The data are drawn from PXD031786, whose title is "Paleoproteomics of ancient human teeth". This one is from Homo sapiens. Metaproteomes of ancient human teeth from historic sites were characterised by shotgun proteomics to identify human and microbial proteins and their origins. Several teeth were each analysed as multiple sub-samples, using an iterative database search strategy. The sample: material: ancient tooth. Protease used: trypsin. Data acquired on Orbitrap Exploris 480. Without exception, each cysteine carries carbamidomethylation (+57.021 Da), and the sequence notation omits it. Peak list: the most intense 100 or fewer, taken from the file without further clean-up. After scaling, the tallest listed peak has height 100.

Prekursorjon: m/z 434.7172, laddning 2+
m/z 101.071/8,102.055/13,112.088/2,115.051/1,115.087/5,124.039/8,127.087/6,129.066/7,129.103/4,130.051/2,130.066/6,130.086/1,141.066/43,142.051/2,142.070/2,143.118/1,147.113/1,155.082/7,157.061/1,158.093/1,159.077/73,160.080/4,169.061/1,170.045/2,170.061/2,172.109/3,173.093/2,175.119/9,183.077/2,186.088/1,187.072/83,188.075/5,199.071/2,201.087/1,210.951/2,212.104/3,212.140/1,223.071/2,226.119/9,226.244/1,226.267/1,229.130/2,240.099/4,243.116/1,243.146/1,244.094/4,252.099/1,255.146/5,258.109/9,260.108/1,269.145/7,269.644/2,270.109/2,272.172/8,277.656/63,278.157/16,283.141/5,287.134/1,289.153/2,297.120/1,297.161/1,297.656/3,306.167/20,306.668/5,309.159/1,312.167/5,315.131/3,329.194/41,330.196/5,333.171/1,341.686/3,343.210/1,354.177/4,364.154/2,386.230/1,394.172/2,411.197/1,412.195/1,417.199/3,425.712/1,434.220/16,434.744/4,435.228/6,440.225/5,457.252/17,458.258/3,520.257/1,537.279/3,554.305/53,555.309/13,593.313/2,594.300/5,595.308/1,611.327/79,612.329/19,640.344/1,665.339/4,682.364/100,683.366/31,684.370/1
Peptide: GEAGPQGPR [confident]
Modifications: none
Theoretical neutral mass: 867.4199 Da
Precursor error: -0.0 ppm
Intensity explained: 84%
Protein: Collagen alpha-1(I) chain (COL1A1, P02452)
Organism: Homo sapiens
Order not shown by the fragments: G1-E2
Fragment annotation: imm Q = 101.071, imm E = 102.055, imm R-NH3 = 112.088, int GP-CO = 127.087, int AG = 129.066, int GP = 155.082, y1-NH3 = 158.093, a2 = 159.077, a2 isotope = 160.080, b2-H2O = 169.061, int EA-CO = 173.093, y1 = 175.119, int EA-H2O = 183.077, int QG = 186.088, b2 = 187.072, b2 isotope = 188.075, int EA = 201.087, int PQ = 226.119, y4++ = 229.130, b3-H2O = 240.099, y2-NH3 = 255.146, b3 = 258.109, y5-NH3++ = 269.145, y5-NH3++ isotope = 269.644, y2 = 272.172, y5++ = 277.656, y5++ isotope = 278.157, int GPQ = 283.141, a4 = 287.134, b4-H2O = 297.120, y6-NH3++ = 297.656, y6++ = 306.167, y6++ isotope = 306.668, y3-NH3 = 312.167, b4 = 315.131, y3 = 329.194, y3 isotope = 330.196, y7-NH3++ = 333.171, y7++ = 341.686, int AGPQ = 354.177, b5-H2O = 394.172, p-H2O++ = 425.712, y4-NH3 = 440.225, y4 = 457.252, y4 isotope = 458.258, y5-NH3 = 537.279, y5 = 554.305, y5 isotope = 555.309, y6-NH3 = 594.300, y6-NH3 isotope = 595.308, y6 = 611.327, y6 isotope = 612.329, y7-NH3 = 665.339, y7 = 682.364, y7 isotope = 683.366, y7 2nd isotope = 684.370